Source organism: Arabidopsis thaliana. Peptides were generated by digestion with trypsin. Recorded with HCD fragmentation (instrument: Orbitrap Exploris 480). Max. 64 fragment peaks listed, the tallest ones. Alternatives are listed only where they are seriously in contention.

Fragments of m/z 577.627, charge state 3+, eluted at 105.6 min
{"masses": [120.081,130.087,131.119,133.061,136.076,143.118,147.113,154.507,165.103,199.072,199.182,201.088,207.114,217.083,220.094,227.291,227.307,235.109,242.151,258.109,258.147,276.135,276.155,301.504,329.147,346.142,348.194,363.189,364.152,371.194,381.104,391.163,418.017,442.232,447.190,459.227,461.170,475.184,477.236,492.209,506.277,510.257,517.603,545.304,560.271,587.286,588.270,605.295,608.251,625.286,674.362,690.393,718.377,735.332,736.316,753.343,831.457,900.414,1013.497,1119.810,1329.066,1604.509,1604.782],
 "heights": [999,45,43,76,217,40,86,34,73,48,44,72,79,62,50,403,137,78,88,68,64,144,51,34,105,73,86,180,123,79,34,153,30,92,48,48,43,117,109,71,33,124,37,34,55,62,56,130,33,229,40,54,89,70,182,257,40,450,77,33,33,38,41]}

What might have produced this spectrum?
{"IQEAYLIFQDFSEK": "very high, 99%"}

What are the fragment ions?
{"imm. F": 120.081, "y1-NH3": 130.087, "imm. Y": 136.076, "y1": 147.113, "int(SE-H2O)": 199.072, "int(EA)": 201.088, "int(AY-CO)": 207.114, "int(SE)": 217.083, "int(AY)": 235.109, "b2": 242.151, "int(QE)": 258.109, "y2-H2O": 258.147, "int(FQ)": 276.135, "y2": 276.155, "int(QEA)": 329.147, "int(EAY-H2O)": 346.142, "int(AYL)": 348.194, "y3": 363.189, "int(EAY)": 364.152, "b3": 371.194, "int(FQD)": 391.163, "b4": 442.232, "int(EAYL)": 477.236, "int(QEAY)": 492.209, "y4": 510.257, "b5-H2O": 587.286, "b5-NH3": 588.270, "b5": 605.295, "y5": 625.286, "b6": 718.377, "y6-H2O": 735.332, "y6-NH3": 736.316, "y6": 753.343, "b7": 831.457, "y7": 900.414, "y8": 1013.497}

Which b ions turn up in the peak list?
b2, b3, b4, b5, b6 and b7.

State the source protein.
Coatomer subunit epsilon-1 (At1g30630, Q9SA78), residues 188 to 201.

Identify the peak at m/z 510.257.
m/z 510.257 is due to y4, that is, the last 4 residues (FSEK), charge 1+.